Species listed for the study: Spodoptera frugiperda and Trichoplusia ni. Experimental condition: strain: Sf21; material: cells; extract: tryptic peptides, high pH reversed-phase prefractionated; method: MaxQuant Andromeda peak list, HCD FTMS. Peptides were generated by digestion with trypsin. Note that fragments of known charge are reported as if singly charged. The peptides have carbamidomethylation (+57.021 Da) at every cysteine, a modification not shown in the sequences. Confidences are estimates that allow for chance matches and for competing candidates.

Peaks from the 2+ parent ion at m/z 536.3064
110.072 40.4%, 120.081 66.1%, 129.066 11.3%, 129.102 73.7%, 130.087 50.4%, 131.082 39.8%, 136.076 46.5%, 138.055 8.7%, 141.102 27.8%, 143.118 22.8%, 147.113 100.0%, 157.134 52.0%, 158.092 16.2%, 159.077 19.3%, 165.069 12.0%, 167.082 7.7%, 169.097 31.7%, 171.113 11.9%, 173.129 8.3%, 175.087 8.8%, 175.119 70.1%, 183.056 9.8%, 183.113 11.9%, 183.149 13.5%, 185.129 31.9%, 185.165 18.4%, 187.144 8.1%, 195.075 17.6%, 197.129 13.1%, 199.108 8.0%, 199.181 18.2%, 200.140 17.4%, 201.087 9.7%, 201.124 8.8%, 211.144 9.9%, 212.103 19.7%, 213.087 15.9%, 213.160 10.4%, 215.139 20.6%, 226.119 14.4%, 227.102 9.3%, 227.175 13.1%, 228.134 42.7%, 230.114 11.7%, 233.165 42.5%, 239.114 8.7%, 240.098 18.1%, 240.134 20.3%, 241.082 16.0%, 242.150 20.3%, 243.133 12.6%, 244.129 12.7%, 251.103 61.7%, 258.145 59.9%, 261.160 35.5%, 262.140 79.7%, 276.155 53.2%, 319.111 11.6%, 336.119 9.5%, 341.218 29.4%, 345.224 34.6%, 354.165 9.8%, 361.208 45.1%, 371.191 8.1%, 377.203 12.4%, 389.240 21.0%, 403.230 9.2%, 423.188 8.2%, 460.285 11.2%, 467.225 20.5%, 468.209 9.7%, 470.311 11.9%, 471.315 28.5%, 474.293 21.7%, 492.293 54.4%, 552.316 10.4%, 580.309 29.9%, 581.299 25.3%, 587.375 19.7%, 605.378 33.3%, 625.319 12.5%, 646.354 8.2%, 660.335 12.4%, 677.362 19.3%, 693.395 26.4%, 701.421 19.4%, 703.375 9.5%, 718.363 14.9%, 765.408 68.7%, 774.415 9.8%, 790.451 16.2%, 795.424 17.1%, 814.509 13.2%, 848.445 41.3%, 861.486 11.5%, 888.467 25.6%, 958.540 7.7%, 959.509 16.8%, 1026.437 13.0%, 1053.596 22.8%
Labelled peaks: y1 at 147.11 | y2 at 262.14 | y3 at 361.21 | y4 at 474.29 | y5 at 587.38 | y6 at 701.42 | y7 at 814.51 | b3 at 371.19 | y1-H2O at 129.10 | y1-NH3 at 130.09 | y2-H2O at 244.13 | b2-H2O at 240.10 | b2-NH3 at 241.08 | b3-NH3 at 354.17 | b4-H2O at 467.23 | b4-NH3 at 468.21 | b5-H2O at 580.31 | b5-NH3 at 581.30 | b6-H2O at 693.40 | a2 at 230.11 | int LNL at 341.22
Best match: QELNLLVDK
How sure: 99%
Mods: none
Formula: C47H82N12O16
Precursor error: +1.0 ppm
Backbone bonds with an ion: 7 of 8
Source protein: SFRICE_014083 (SFRICE_014083, A0A2H1WQ43)
Taxon: Spodoptera frugiperda
Order not fixed by the main ion series: Q1-E2